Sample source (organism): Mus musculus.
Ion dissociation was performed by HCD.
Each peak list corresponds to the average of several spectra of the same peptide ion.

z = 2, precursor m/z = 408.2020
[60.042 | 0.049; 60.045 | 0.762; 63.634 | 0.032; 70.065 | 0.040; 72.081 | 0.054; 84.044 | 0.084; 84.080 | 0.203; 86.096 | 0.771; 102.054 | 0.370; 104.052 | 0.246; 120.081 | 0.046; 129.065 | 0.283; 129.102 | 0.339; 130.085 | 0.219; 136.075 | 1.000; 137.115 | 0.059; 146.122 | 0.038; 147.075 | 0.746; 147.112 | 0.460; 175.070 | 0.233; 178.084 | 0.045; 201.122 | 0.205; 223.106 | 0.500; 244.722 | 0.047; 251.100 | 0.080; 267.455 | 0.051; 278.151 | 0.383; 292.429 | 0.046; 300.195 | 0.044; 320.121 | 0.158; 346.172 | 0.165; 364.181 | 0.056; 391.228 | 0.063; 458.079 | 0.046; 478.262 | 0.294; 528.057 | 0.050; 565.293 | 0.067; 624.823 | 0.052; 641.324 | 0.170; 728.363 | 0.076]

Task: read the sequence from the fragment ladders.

The uncharged mass of the precursor at m/z 408.2020 (2+) is 814.389 Da.

Reading the y ions from the C-terminus, with water plus a proton (19.018) as the start:
y1 147.112: +128.094 = K
y2 278.151: +131.039 = M
y3 391.228: +113.077 = L/I
y4 478.262: +87.034 = S
y5 641.324: +163.062 = Y
y6 728.363: +87.039 = S
From the last y ion to the whole peptide (MH+): 87.03 = S

The peptide matched here is SSYSLMK; its mass is calculated as 814.389 Da. Note that the steps do not separate L from I.

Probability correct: 99%
Annotation: 60.045 -> a1, 84.080 -> K-NH3 immonium, 86.096 -> L/I immonium, 104.052 -> M immonium, 129.102 -> y1-H2O, 130.085 -> y1-NH3, 136.075 -> Y immonium, 147.075 -> a2, 147.112 -> y1, 175.070 -> b2, 201.122 -> int. SL, 223.106 -> int. SY-CO, 251.100 -> int. SY, 278.151 -> y2, 320.121 -> b3-H2O, 346.172 -> int. YSL-H2O, 364.181 -> int. YSL, 391.228 -> y3, 478.262 -> y4, 641.324 -> y5, 728.363 -> y6